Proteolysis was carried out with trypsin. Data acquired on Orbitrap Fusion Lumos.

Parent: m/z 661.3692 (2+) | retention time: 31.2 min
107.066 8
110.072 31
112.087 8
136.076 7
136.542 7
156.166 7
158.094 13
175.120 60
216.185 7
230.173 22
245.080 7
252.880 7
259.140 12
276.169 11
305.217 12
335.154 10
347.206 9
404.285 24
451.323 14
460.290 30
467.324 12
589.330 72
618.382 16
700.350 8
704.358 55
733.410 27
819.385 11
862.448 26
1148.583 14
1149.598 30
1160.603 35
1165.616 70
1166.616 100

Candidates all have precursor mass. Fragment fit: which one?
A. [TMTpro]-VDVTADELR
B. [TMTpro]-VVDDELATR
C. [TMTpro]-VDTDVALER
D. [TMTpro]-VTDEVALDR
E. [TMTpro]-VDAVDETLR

(B)
Matched b and y ions: 4 for A, 11 for B, 2 for C, 2 for D and 2 for E.

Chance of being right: 0.99
Annotation: imm(R-NH3) = 112.087; y1-NH3 = 158.094; y1 = 175.120; internal-DE = 245.080; y2-NH3 = 259.140; y2 = 276.169; intact tag = 305.217; y3 = 347.206; b1 = 404.285; y4 = 460.290; y5 = 589.330; b3 = 618.382; y6 = 704.358; b4 = 733.410; y7 = 819.385; b5 = 862.448